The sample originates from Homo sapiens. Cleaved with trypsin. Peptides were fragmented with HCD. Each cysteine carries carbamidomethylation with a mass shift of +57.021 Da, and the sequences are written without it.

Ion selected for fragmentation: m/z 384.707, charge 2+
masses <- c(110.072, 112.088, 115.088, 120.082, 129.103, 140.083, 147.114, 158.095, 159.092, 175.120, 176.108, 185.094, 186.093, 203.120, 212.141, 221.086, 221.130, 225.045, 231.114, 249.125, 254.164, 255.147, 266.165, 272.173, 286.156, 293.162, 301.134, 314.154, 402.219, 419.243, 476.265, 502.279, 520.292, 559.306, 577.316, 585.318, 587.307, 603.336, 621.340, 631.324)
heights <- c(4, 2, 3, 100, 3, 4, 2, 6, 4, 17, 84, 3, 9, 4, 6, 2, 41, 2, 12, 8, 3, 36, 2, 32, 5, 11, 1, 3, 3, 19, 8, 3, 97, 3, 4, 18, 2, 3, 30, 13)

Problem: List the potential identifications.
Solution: FTTFPR (confident)

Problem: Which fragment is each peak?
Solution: {"175.120": "y1", "272.173": "y2", "419.243": "y3", "520.292": "y4", "621.340": "y5", "249.125": "b2", "158.095": "y1-NH3", "254.164": "y2-H2O", "255.147": "y2-NH3", "402.219": "y3-NH3", "502.279": "y4-H2O", "231.114": "b2-H2O", "221.130": "a2", "112.088": "R-NH3 immonium", "120.082": "F immonium"}

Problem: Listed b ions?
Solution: b2.

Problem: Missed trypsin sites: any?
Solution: The peptide contains none.

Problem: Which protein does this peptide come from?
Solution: Sodium leak channel NALCN (NALCN, Q8IZF0), residues 537 to 542.

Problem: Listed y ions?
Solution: y1, y2, y3, y4 and y5.